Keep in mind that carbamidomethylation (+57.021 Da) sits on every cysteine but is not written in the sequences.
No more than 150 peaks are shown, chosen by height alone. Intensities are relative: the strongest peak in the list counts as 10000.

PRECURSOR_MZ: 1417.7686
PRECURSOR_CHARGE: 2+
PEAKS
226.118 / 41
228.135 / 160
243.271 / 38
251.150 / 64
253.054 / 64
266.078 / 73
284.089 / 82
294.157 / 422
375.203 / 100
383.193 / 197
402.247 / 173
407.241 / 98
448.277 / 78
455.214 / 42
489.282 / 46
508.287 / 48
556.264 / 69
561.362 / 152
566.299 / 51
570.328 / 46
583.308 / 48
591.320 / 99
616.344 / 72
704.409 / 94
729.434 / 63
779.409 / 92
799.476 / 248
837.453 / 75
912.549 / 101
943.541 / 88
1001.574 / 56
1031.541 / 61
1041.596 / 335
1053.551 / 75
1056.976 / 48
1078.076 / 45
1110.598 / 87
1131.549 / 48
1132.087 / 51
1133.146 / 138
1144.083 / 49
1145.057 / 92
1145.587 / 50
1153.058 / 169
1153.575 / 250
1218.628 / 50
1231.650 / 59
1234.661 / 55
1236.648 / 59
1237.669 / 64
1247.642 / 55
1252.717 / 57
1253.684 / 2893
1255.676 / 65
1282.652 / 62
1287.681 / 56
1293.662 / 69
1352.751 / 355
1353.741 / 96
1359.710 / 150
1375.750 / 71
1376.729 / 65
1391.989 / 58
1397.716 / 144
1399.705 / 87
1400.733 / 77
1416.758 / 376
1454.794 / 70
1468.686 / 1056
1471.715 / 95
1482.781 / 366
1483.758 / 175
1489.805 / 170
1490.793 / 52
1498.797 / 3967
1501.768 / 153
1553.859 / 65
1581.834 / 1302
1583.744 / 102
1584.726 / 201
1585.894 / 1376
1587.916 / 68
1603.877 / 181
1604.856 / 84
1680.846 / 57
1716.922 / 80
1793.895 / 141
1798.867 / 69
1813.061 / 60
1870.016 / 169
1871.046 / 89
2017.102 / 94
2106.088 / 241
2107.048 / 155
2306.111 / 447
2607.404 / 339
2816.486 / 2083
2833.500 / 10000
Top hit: LNFLQISNTSLNHVPDEIGNLINLR
Confidence in the match: good
Not ruled out: nothing close
Mods: none
Elemental formula: C125H204N36O39
Monoisotopic mass: 2833.5086 Da
Protein match: Leucine-rich repeat-containing protein 47 (NEMVEDRAFT_v1g203816, A7RY02)
Organism: Nematostella vectensis
Precursor neutral mass: 2833.523 Da
Peak labels: 402.247 -> y3, 799.476 -> y7, 912.549 -> y8, 1041.596 -> y9, 1253.684 -> y11, 1352.751 -> y12, 1489.805 -> y13, 1603.877 -> y14, 1716.922 -> y15, 2106.088 -> y19, 1053.551 -> y19++, 2607.404 -> y23, 228.135 -> b2, 375.203 -> b3, 616.344 -> b5, 729.434 -> b6, 1031.541 -> b9, 1231.650 -> b11, 1482.781 -> b13, 1581.834 -> b14, 1793.895 -> b16, 1236.648 -> y11-NH3, 455.214 -> internal PDEI

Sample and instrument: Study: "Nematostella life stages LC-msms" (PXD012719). Sample species: Nematostella vectensis. Digestion: trypsin. The mass spectrometer was Q Exactive. Fragment peaks have been charge-reduced to 1+ wherever their charge could be determined.